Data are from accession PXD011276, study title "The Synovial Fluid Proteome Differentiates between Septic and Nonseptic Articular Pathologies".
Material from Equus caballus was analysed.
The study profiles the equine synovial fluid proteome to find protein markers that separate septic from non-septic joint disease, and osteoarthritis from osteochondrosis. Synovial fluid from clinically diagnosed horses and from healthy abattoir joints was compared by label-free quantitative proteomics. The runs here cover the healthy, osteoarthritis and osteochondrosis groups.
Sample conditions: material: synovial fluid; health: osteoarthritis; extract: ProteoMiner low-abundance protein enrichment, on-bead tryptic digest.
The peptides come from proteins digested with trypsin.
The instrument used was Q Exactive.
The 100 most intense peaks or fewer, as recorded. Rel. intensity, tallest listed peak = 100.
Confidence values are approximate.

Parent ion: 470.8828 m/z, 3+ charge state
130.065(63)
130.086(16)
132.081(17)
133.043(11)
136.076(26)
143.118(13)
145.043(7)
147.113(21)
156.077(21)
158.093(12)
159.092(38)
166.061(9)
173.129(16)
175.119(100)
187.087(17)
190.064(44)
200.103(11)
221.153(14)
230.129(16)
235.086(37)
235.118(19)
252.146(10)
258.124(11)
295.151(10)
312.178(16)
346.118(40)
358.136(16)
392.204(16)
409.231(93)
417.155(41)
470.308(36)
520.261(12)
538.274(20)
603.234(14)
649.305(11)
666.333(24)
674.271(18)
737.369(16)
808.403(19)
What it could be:
1) [+57.0215]-C[+57.0215]QAWAAQEPHR	fair
Measured neutral mass: 1409.627 Da
Peak annotations:
175.12: y1+
409.23: y3+
190.06: a1+
417.16: b3+
346.12: b2+
159.09: imm W
666.33: y5+
538.27: y4+
235.12: int(PH)
808.40: y7+
674.27: b5+
312.18: y2+
392.20: y3-NH3+
737.37: y6+
230.13: int(AW-CO)
603.23: b4+
158.09: y1-NH3+
520.26: y4-H2O+
649.31: y5-NH3+
258.12: int(AW)
200.10: int(QA)
133.04: imm C(cam)
295.15: y2-NH3+